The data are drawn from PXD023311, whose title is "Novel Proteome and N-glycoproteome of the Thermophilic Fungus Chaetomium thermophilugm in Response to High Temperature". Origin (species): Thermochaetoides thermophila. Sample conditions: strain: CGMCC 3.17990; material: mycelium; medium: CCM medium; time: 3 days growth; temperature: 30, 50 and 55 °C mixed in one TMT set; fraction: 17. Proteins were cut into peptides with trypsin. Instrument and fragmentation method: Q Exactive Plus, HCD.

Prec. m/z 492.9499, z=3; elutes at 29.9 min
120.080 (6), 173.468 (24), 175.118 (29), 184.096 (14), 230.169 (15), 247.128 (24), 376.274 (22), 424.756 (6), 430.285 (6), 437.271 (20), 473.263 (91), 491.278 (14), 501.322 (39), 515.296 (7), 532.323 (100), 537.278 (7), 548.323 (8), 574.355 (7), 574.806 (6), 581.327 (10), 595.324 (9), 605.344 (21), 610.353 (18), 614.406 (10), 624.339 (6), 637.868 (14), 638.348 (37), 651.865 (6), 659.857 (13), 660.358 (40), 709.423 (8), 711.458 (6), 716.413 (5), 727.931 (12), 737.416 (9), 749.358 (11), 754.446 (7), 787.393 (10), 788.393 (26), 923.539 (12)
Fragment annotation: y(1) at 175.118, y(4) at 532.323, y(10)²⁺ at 574.806, b(2) at 430.285, b(3) at 501.322, b(5) at 711.458, y(4)-NH3 at 515.296, y(6)-NH3 at 749.358, Imm-F at 120.080, cleaved tag at 230.169
Top candidate: (+229.16)-VTAPLPDPFLR + a sodium ion in place of a proton (+21.982 Da) (site open) - 0.90
Protein: cyclin-dependent kinase (CTHT_0036610, G0S7K2)
Residues: 169-179
Observed mass: 1475.828 Da